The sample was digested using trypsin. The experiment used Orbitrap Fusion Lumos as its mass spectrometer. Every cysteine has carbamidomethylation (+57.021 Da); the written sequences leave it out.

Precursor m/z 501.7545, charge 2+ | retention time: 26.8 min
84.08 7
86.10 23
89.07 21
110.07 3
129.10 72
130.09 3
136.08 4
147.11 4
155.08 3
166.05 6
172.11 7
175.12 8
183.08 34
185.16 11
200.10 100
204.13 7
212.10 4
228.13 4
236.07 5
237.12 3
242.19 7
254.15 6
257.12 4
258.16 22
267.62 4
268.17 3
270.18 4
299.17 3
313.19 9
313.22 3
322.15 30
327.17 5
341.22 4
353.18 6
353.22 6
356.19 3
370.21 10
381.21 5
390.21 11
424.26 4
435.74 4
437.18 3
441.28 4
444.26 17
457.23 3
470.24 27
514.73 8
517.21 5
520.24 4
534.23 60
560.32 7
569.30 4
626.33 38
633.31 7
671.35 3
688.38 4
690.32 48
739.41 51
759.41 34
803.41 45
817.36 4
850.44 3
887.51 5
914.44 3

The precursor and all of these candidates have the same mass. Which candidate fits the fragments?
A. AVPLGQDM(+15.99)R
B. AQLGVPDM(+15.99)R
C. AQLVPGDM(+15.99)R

Answer: B
Ion types: b and y; matched: 4 for A, 11 for B and 7 for C.

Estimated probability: 99%
Fragment matches: 200.10: b(2), 534.23: y(4), 739.41: y(7)-CH4SO, 690.32: y(6), 803.41: y(7), 626.33: y(6)-CH4SO, 183.08: b(2)-NH3, 322.15: y(2), 470.24: y(4)-CH4SO, 86.10: imm(L/I), 258.16: y(2)-CH4SO, 370.21: b(4), 313.19: b(3), 175.12: y(1), 633.31: y(5), 172.11: a(2), 254.15: int. GVP, 353.18: b(4)-NH3, 517.21: y(4)-NH3, 270.18: int. LGV, 569.30: y(5)-CH4SO, 267.62: y(4)++, 457.23: y(8)-H2O++, 914.44: y(8)-NH3, 437.18: y(3), 299.17: int. QLG